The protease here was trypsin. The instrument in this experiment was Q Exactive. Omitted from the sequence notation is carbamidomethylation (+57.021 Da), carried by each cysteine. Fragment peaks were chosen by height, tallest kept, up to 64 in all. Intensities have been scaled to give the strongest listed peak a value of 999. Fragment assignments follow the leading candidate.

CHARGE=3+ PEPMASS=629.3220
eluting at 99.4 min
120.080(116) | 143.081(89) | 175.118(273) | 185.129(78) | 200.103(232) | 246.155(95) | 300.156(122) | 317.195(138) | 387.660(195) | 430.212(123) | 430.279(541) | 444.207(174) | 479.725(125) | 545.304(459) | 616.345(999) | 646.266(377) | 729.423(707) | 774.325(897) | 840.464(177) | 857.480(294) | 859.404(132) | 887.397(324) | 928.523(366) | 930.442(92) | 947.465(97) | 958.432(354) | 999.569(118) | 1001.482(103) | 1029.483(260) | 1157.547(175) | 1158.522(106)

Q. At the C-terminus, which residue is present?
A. Residue: arginine (R).

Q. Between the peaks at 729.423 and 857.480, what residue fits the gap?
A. Observed difference: 128.057. Matching residue: glutamine (Q). Residue mass: 128.059.

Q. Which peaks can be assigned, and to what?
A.
y1 +R: 175.118
y2 +A: 246.155
y3 +A: 317.195
y4 +L: 430.279
y5 +D: 545.304
y6 +A: 616.345
y7 +L: 729.423
y8 +Q: 857.480
y9 +A: 928.523
y10 +A: 999.569
b5: 646.266
b6 +Q: 774.325
b6²⁺: 387.660
b7 +L: 887.397
b7²⁺: 444.207
b8 +A: 958.432
b8²⁺: 479.725
b9 +A: 1029.483
b10 +Q: 1157.547
y6-NH3²⁺: 300.156
y8-NH3: 840.464
a8: 930.442
a9: 1001.482
AA internal: 143.081
LA internal: 185.129
AQ internal: 200.103

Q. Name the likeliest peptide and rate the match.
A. CDRVDQLAAQLADLAAR
Reliability: 0.99
Other possibilities: none in contention

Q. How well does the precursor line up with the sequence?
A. The deviation from the calculated m/z of 629.3231 is -1.8 ppm.

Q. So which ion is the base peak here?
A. m/z 616.345 is labelled y6, which refers to the last 6 residues (ADLAAR), charge 1+.